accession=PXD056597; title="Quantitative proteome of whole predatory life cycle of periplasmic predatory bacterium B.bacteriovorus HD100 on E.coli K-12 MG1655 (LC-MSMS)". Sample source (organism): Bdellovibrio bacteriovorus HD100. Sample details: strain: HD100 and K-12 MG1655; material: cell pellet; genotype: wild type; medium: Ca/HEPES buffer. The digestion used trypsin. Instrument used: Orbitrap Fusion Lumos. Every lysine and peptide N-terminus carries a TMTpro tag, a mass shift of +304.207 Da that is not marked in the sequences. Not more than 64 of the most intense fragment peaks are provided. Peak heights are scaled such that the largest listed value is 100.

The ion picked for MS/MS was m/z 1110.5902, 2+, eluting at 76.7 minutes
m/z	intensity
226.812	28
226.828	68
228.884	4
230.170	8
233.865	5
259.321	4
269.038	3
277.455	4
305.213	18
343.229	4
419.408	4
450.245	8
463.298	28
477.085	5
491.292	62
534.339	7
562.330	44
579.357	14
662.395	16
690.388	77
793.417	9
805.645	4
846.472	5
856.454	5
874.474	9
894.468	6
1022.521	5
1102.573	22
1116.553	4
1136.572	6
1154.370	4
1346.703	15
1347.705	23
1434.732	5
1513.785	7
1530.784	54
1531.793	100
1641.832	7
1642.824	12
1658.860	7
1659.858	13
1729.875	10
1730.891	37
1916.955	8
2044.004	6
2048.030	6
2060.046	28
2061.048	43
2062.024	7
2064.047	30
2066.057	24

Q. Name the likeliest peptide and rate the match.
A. WAQPSPINQTTEIFQR
Chance of being right: 0.99

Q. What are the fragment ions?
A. 1531.793 = y13 M+1, 690.388 = b3, 491.292 = b1, 1530.784 = y13, 562.330 = b2, 463.298 = a1, 1347.705 = y11 M+1, 305.213 = whole tag, 662.395 = a3, 1346.703 = y11, 1659.858 = y14 M+1, 1642.824 = y14-NH3 M+1, 1729.875 = y15, 874.474 = b5, 793.417 = y6, 450.245 = y3, 1641.832 = y14-NH3, 534.339 = a2, 1658.860 = y14, 894.468 = y7, 1136.572 = y9, 1022.521 = y8, 846.472 = a5, 856.454 = b5-H2O